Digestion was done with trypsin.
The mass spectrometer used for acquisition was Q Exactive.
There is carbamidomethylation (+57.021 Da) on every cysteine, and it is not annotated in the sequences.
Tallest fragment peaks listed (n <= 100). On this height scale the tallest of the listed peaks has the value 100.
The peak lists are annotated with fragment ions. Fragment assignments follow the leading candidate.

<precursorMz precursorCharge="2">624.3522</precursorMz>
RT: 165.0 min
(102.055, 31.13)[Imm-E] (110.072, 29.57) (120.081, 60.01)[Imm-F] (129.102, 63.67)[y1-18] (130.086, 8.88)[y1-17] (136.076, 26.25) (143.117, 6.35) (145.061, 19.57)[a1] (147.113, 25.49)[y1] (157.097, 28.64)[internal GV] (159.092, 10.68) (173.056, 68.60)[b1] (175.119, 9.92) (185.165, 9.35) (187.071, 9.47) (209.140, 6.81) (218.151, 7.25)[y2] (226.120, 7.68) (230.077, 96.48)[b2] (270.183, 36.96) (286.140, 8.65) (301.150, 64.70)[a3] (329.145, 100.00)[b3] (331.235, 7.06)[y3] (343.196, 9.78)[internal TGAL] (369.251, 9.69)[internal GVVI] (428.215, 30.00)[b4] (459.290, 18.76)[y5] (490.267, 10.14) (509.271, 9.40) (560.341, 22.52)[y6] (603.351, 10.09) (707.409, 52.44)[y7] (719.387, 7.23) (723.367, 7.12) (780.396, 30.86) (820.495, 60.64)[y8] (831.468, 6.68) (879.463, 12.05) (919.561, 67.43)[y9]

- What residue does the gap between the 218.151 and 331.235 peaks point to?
  Gap of 113.084 observed, consistent with residue mass 113.084 for leucine or isoleucine (L/I).

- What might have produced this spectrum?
  [Carbamyl]-EGVVIFTGALAK [probable, 90%]

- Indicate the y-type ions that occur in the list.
  y1, y2, y3, y5, y6, y7, y8 and y9.

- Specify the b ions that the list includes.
  b1, b2, b3 and b4.